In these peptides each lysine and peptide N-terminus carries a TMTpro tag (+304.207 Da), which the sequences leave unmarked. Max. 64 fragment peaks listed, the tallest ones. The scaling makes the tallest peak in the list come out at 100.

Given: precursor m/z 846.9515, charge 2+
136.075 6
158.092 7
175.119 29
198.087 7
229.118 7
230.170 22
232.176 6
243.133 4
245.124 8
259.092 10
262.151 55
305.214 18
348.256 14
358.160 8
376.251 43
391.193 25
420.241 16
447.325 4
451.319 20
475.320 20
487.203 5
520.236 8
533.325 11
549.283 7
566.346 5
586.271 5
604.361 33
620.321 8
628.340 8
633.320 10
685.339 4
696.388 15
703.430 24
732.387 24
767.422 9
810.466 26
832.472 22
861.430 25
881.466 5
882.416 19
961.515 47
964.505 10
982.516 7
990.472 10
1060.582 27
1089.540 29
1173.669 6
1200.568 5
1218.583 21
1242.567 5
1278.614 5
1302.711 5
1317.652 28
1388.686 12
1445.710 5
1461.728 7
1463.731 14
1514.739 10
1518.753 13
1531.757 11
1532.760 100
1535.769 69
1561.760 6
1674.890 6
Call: AVEVEEVIEESR - 0.99
PTMs: only the fixed ones
Molecular formula: C66[13C]7H122N16[15N]2O27
Cleavages seen: 11 of 11
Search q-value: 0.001
Protein match: Caveolae-associated protein 1 (Cavin1, O54724)
Residues the ladder does not order: none
Annotation:
- 262.15: y_2
- 961.52: b_6
- 376.25: b_1
- 604.36: b_3
- 175.12: y_1
- 1089.54: y_9
- 1317.65: y_11
- 1060.58: b_7
- 391.19: y_3
- 861.43: y_7
- 703.43: b_4
- 732.39: y_6
- 832.47: b_5
- 1218.58: y_10
- 475.32: b_2
- 305.21: intact tag
- 348.26: a_1
- 990.47: y_8
- 259.09: int(EE)
- 633.32: y_5
- 520.24: y_4
- 358.16: int(EVE)
- 245.12: y_2-NH3
- 158.09: y_1-NH3
- 229.12: int(VE)
- 1173.67: b_8
- 1200.57: y_10-H2O
- 1302.71: b_9
- 487.20: int(EVEE)
- 243.13: int(IE)
- 447.33: a_2

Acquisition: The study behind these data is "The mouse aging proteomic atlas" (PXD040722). The analysed material came from Mus musculus. The enzyme used for digestion was trypsin. The data come from Orbitrap Fusion Lumos.